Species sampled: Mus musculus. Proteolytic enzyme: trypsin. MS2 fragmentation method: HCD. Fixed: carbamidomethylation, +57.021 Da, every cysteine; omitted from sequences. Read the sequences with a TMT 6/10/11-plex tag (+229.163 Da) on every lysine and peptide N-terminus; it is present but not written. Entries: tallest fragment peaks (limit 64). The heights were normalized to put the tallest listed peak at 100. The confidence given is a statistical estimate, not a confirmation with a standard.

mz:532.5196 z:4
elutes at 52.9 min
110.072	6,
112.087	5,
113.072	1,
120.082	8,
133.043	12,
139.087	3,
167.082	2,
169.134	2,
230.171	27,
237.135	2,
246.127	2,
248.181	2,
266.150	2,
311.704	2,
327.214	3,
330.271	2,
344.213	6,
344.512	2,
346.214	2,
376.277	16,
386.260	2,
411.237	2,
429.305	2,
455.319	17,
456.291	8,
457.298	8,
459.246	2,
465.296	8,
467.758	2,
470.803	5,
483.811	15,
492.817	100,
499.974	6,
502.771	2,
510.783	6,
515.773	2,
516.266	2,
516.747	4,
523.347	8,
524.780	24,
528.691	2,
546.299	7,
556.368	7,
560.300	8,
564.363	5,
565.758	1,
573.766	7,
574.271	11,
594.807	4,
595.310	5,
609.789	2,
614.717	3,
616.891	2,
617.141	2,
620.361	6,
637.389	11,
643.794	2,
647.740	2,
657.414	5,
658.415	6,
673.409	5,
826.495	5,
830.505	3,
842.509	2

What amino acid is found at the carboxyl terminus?
Lysine (K).

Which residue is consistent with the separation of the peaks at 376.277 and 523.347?
A residue mass of 147.068, that of phenylalanine (F), matches the observed gap of 147.070.

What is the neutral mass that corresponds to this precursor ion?
M = (m/z − 1.00728) × 4 = 2126.049 Da.

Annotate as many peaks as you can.
376.277 (y1 +K); 523.347 (y2 +F); 637.389 (y3 +N); 311.704 (b3++ +RVH); 516.747 (b6++ +S(ph)EN); 573.766 (b7++ +N); 620.361 (y3-NH3); 346.214 (b4-H3PO4++); 467.758 (b6-H3PO4++); 524.780 (b7-H3PO4++); 560.300 (b8-H3PO4++); 110.072 (immonium H); 112.087 (immonium R-NH3); 120.082 (immonium F); 133.043 (immonium C(cam)); 230.171 (cleaved tag)

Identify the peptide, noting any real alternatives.
RVHS(ph)ENNACINFK - confident

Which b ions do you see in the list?
b3, b6 and b7.

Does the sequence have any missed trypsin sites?
Cleavage was missed after R1, for a total of 1.

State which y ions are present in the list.
y1, y2 and y3.